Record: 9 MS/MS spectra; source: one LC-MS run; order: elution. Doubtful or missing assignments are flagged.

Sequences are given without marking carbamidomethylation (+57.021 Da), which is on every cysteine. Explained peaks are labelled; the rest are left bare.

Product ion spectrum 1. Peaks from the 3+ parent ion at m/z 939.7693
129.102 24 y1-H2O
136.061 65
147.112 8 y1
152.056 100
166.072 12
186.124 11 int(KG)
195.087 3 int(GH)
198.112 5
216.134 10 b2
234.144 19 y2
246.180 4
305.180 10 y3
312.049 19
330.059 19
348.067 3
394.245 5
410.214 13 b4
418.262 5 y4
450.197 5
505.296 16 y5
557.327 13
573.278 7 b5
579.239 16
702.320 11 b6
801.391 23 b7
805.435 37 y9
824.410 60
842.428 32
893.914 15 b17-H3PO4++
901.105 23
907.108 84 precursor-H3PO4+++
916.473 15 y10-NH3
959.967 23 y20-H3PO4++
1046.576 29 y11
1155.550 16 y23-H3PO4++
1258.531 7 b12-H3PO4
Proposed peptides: {"SKGHYEVTGS[Phospho]DDETGKLQGSGVSLASK": "55%", "SKGHYEVT[Phospho]GSDDETGKLQGSGVSLASK": "30%", "SKGHYEVTGSDDET[Phospho]GKLQGSGVSLASK": "15%"}

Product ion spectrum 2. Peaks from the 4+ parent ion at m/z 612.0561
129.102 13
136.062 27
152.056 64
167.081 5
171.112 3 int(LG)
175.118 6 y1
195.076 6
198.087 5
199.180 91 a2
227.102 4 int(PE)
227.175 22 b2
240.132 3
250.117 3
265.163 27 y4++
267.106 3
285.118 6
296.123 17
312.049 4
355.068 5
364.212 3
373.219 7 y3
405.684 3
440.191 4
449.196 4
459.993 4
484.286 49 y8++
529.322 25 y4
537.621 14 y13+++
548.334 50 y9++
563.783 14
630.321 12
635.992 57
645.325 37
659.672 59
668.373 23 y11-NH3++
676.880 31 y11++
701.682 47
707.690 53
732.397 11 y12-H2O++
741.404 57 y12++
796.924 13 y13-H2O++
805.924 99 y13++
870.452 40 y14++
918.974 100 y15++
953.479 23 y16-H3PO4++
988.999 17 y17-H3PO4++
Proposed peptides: {"ILGSAS[Phospho]PEEEQEKPILDRPTR": "98%"}

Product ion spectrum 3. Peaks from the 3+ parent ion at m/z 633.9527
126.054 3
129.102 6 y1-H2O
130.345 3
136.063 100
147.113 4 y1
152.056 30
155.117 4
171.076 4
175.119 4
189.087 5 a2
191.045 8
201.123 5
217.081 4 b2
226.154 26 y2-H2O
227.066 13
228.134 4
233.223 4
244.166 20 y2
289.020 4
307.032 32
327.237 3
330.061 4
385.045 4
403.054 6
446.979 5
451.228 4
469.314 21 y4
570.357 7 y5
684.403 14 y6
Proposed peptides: {"SES[Phospho]QM[Oxidation]DITDINTPKPK": "45%", "SESQM[Oxidation]DIT[Phospho]DINTPKPK": "40%", "something else": "15%"}

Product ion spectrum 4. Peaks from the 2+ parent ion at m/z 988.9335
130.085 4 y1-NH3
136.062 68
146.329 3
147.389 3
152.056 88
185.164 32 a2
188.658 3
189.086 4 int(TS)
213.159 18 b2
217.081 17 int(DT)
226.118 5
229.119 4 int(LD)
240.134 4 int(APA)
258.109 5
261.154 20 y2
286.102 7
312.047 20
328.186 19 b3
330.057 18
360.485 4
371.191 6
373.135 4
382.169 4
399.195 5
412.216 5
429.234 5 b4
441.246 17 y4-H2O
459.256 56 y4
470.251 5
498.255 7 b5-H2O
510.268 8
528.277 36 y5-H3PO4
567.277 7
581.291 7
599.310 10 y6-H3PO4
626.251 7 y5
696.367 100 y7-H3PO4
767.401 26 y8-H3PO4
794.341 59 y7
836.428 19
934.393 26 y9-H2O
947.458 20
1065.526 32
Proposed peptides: {"VLDTSS[Phospho]LTQSAPAS[Phospho]PTNK": "35%", "VLDTS[Phospho]SLTQSAPAS[Phospho]PTNK": "25%", "VLDTSSLTQS[Phospho]APAS[Phospho]PTNK": "20%", "VLDTSSLT[Phospho]QSAPAS[Phospho]PTNK": "15%"}

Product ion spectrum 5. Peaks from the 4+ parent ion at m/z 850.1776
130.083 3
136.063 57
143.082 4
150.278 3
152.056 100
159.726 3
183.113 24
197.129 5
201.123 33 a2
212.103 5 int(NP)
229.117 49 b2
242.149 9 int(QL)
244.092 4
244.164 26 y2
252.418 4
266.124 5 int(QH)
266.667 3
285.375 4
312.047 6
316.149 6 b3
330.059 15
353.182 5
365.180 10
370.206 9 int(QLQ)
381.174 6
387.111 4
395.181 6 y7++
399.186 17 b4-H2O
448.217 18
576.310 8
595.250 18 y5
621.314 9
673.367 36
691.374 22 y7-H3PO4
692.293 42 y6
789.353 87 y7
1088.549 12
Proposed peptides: {"LDSTQLQQLHNQVLLEQHQLQNPPPSS[Phospho]PK": "50%", "LDSTQLQQLHNQVLLEQHQLQNPPPS[Phospho]SPK": "10%", "something else": "40%"}

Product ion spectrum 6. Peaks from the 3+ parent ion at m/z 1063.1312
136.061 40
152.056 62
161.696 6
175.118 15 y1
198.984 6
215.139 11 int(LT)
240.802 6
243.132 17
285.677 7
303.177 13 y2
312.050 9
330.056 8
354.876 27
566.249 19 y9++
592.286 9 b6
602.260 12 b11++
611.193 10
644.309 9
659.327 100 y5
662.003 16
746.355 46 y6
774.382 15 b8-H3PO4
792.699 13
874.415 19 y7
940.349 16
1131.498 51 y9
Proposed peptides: {"GSFSGRLS[Phospho]PAYSLGSLTGAS[Phospho]PCQSPCVQR": "45%", "GSFS[Phospho]GRLSPAYSLGSLTGAS[Phospho]PCQSPCVQR": "5%", "GS[Phospho]FSGRLSPAYSLGSLTGAS[Phospho]PCQSPCVQR": "5%", "GSFSGRLS[Phospho]PAYSLGS[Phospho]LTGASPCQSPCVQR": "5%", "something else": "40%"}

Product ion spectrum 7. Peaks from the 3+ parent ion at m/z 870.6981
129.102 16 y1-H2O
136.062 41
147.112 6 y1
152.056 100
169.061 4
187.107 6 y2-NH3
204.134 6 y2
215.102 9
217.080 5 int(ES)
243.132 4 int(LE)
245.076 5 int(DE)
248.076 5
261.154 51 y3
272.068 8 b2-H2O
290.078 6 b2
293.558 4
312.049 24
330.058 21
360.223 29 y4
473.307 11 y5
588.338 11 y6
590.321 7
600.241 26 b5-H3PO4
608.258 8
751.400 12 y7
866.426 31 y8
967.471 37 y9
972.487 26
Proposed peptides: {"ECT[Phospho]NILEGDESDSLTDYDIVGGK": "45%", "ECTNILEGDES[Phospho]DSLTDYDIVGGK": "30%", "ECTNILEGDESDS[Phospho]LTDYDIVGGK": "25%"}

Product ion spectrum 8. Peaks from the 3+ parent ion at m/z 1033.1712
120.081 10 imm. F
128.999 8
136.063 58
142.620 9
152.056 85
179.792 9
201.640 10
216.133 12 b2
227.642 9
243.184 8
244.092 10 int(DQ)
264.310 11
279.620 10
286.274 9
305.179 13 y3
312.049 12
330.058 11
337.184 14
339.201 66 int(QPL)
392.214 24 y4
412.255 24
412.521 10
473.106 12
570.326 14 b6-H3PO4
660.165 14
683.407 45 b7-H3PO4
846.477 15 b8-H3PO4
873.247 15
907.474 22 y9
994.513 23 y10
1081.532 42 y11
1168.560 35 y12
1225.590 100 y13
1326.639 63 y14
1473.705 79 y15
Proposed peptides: {"SKS[Phospho]ATLLYDQPLQVFTGSSSSSDLISGTK": "35%", "S[Phospho]KSATLLYDQPLQVFTGSSSSSDLISGTK": "30%", "SKSAT[Phospho]LLYDQPLQVFTGSSSSSDLISGTK": "20%"}

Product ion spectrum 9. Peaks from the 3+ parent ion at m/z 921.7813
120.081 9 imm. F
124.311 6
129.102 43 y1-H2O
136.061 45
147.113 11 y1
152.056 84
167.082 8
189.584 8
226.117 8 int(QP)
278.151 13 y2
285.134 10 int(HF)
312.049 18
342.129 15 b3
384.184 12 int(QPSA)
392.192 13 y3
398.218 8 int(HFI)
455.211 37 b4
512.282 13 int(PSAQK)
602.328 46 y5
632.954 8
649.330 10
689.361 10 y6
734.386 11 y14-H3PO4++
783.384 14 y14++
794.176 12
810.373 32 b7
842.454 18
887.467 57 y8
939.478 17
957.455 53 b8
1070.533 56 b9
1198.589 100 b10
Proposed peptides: {"[Gln->pyro-Glu]-QTELFAHFIQPSAQKS[Phospho]PTSPLNMK": "90%", "[Gln->pyro-Glu]-QTELFAHFIQPS[Phospho]AQKSPTSPLNMK": "10%"}

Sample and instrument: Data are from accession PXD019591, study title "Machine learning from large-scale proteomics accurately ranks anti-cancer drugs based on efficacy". Source species: Homo sapiens. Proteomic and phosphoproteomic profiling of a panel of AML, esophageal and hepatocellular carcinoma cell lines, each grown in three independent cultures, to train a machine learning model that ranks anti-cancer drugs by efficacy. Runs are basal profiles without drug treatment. Experimental condition: material: cancer cell line. The enzyme used for digestion was trypsin. Instrument: Q Exactive Plus.